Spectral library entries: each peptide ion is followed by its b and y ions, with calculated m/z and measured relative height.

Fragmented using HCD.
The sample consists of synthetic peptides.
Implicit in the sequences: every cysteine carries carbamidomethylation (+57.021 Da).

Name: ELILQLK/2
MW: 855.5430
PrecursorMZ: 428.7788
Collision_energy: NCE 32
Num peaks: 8
147.113 15 y_1
243.134 14 b_2
260.197 39 y_2
307.715 5 y_5 2+
388.255 28 y_3
501.340 100 y_4
614.424 58 y_5
727.508 3 y_6

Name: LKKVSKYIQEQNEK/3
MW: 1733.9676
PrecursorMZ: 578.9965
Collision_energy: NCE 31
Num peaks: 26
147.113 8 y_1
242.186 17 b_2
276.155 3 y_2
342.742 2 b_6 2+
370.281 2 b_3
388.183 2 y_6 2+
390.198 3 y_3
424.274 8 b_7 2+
469.350 3 b_4
480.816 8 b_8 2+
518.257 5 y_4
544.845 3 b_9 2+
590.304 3 y_9 2+
633.820 14 y_10 2+
647.299 11 y_5
683.354 29 y_11 2+
684.477 3 b_6
730.417 3 b_12 2+
747.402 100 y_12 2+
775.358 15 y_6
794.938 3 b_13 2+
811.449 8 y_13 2+
847.540 3 b_7
888.442 9 y_7
1051.505 8 y_8
1266.632 3 y_10

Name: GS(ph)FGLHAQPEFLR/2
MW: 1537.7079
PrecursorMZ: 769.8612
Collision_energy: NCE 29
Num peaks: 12
175.119 16 y_1
288.203 4 y_2
435.271 14 y_3
499.264 76 y_8 2+
555.806 8 y_9 2+
584.317 18 y_10 2+
657.851 18 y_11 2+
661.367 90 y_5
789.425 51 y_6
860.462 100 y_7
997.521 49 y_8
1167.627 6 y_10

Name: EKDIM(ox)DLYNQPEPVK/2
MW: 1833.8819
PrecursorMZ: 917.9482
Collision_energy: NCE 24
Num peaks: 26
147.113 21 y_1
258.145 18 b_2
343.234 100 y_3
373.172 36 b_3
472.277 6 y_4
486.256 27 b_4
569.329 93 y_5
633.291 19 b_5
633.787 5 b_10 2+
697.388 12 y_6
748.318 22 b_6
811.431 44 y_7
844.895 15 b_14 2+
853.427 21 y_14 2+
861.402 17 b_7
974.494 69 y_8
1024.466 14 b_8
1087.578 45 y_9
1138.509 9 b_9
1202.605 50 y_10
1266.567 33 b_10
1349.641 41 y_11
1363.620 6 b_11
1462.725 21 y_12
1492.662 33 b_12
1577.752 38 y_13

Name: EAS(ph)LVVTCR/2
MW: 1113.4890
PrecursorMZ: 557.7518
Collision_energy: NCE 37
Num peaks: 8
175.119 14 y_1
201.087 3 b_2
335.150 8 y_2
368.085 2 b_3
436.197 40 y_3
535.266 100 y_4
634.334 63 y_5
747.418 11 y_6

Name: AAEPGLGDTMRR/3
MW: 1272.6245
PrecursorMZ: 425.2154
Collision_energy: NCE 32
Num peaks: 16
143.081 26 b_2
175.119 20 y_1
272.124 2 b_3
282.158 14 y_4 2+
339.671 2 y_5 2+
368.182 16 y_6 2+
369.177 1 b_4
424.724 10 y_7 2+
453.235 43 y_8 2+
501.761 100 y_9 2+
563.308 7 y_4
566.282 6 y_10 2+
601.801 6 y_11 2+
678.335 6 y_5
735.357 3 y_6
905.462 2 y_8

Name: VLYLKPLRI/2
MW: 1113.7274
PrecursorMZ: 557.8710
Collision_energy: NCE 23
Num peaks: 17
132.102 86 y_1
213.160 27 b_2
288.203 86 y_2
376.223 43 b_3
401.287 50 y_3
451.795 100 y_7 2+
489.307 14 b_4
492.324 8 b_8 2+
498.340 62 y_4
508.337 27 y_8 2+
617.402 7 b_5
626.435 40 y_5
714.455 30 b_6
739.519 26 y_6
827.539 31 b_7
902.582 38 y_7
983.640 49 b_8

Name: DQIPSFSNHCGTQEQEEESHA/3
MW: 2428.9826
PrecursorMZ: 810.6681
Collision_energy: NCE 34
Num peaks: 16
227.114 18 y_2
244.093 100 b_2
314.146 12 y_3
357.177 5 b_3
443.188 4 y_4
572.231 4 y_5
701.274 3 y_6
771.300 1 y_13 2+
829.332 1 y_7
871.837 1 y_15 2+
945.371 1 y_16 2+
958.375 2 y_8
988.887 1 y_17 2+
1037.414 7 y_18 2+
1086.433 1 y_9
1244.503 2 y_11

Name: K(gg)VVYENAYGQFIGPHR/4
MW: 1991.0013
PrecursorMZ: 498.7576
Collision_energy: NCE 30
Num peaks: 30
137.082 5 y_3 3+
175.119 13 y_1
205.119 2 y_3 2+
233.630 5 y_4 2+
290.172 2 y_5 2+
312.178 3 y_2
342.214 15 b_2
358.854 3 y_9 3+
363.706 9 y_6 2+
367.198 3 b_5 2+
409.231 18 y_3
424.219 6 b_6 2+
427.735 5 y_7 2+
441.282 30 b_3
456.246 43 y_8 2+
459.738 3 b_7 2+
466.252 100 y_4
537.778 30 y_9 2+
573.296 8 y_10 2+
579.336 43 y_5
604.345 22 b_4
630.318 6 y_11 2+
694.839 2 y_12 2+
726.405 49 y_6
733.388 23 b_5
847.431 18 b_6
854.463 5 y_7
911.485 22 y_8
918.468 11 b_7
1074.548 4 y_9

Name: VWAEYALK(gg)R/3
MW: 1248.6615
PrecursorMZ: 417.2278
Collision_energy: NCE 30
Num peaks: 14
175.119 31 y_1
265.674 7 y_3 2+
286.155 35 b_2
301.193 3 y_4 2+
357.192 17 b_3
382.724 11 y_5 2+
417.257 100 y_2
486.235 15 b_4
530.341 97 y_3
601.378 75 y_4
649.298 7 b_5
764.441 82 y_5
893.484 36 y_6
964.521 20 y_7

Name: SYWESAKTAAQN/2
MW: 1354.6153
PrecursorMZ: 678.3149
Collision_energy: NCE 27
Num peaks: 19
133.061 79 y_1
251.103 36 b_2
261.119 30 y_2
332.156 12 y_3
437.182 37 b_3
504.241 8 y_5
512.740 5 b_9 2+
553.267 36 y_10 2+
566.225 23 b_4
632.336 30 y_6
653.257 5 b_5
703.373 34 y_7
724.294 10 b_6
790.405 100 y_8
919.448 61 y_9
1024.473 22 b_9
1095.510 29 b_10
1105.527 49 y_10
1223.569 16 b_11

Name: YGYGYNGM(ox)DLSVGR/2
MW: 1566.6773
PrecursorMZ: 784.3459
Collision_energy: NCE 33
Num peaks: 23
175.119 19 y_1
221.092 86 b_2
232.140 93 y_2
331.209 41 y_3
384.155 26 b_3
418.241 98 y_4
441.177 42 b_4
482.729 7 y_9 2+
531.325 85 y_5
564.261 7 y_10 2+
592.772 3 y_11 2+
604.240 5 b_5
646.352 59 y_6
674.304 13 y_12 2+
702.814 4 y_13 2+
718.283 4 b_6
793.387 20 y_7
850.409 97 y_8
964.452 100 y_9
1127.515 36 y_10
1184.536 69 y_11
1347.600 8 y_12
1404.621 10 y_13